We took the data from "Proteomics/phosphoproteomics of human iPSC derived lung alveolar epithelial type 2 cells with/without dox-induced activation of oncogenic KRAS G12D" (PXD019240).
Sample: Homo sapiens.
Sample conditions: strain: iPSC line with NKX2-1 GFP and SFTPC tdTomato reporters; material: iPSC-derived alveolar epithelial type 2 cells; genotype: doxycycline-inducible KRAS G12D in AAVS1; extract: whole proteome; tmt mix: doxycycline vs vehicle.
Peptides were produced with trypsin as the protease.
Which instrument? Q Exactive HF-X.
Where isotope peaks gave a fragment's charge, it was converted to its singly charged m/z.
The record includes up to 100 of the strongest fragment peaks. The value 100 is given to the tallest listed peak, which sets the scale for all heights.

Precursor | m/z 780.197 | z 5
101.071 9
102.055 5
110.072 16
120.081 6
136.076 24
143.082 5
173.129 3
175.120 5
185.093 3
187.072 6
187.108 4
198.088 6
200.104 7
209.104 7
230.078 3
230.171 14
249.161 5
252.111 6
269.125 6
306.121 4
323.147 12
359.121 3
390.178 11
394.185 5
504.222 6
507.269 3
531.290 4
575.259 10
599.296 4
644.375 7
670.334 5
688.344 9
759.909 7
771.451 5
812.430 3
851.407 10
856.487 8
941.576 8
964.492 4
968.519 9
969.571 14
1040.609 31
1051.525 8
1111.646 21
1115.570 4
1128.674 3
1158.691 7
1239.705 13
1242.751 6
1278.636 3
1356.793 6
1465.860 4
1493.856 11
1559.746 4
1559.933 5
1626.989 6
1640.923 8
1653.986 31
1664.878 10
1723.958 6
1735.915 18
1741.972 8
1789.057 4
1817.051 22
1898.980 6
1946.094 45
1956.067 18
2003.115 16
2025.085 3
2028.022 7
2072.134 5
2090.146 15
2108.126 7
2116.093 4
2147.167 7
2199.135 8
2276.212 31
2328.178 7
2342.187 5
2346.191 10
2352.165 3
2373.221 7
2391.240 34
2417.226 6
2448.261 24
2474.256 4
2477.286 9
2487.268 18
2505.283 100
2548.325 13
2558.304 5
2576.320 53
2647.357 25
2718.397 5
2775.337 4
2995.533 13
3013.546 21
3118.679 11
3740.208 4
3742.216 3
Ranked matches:
* [TMT6plex]-RAEVNGLAAQGK[TMT6plex]YEGSGEDGGAAAQSLYIANHAY 99%
Monoisotopic mass: 3895.9495 Da
Cleavages seen: 25 of 33
Source protein: Fructose-bisphosphate aldolase C (ALDOC, P09972)
Residues: 331-364
Taxon: Homo sapiens
Precursor neutral mass: 3895.949 Da
Stretches of unproven order: R1-G6, G11-K12, H32-Y34
Ions assigned: 2505.283 -> b21; 2576.320 -> b22; 1946.094 -> b14; 2391.240 -> b19; 1040.609 -> b8; 2276.212 -> b18; 1653.986 -> b12; 2647.357 -> b23; 136.076 -> imm Y; 2448.261 -> b20; 1817.051 -> b13; 1111.646 -> b9; 2487.268 -> b21-H2O; 110.072 -> imm H; 2003.115 -> b15; 2090.146 -> b16; 969.571 -> b7; 230.171 -> intact tag; 2548.325 -> a22; 1239.705 -> b10; 323.147 -> internal ANH; 390.178 -> y3; 575.259 -> y5; 851.407 -> y7; 688.344 -> y6; 101.071 -> imm Q; 2477.286 -> a21; 941.576 -> a7; 1051.525 -> y9; 856.487 -> b6; 2147.167 -> b17; 2373.221 -> b19-H2O; 200.104 -> internal AQ; 209.104 -> internal HA; 504.222 -> y4; 187.072 -> internal EG; 252.111 -> internal NH; 102.055 -> imm E; 2558.304 -> b22-H2O; 143.082 -> internal AA; 394.185 -> internal ANHA; 2072.134 -> b16-H2O; 2718.397 -> b24; 1789.057 -> a13; 964.492 -> y8; 230.078 -> internal DGG; 359.121 -> internal GEDG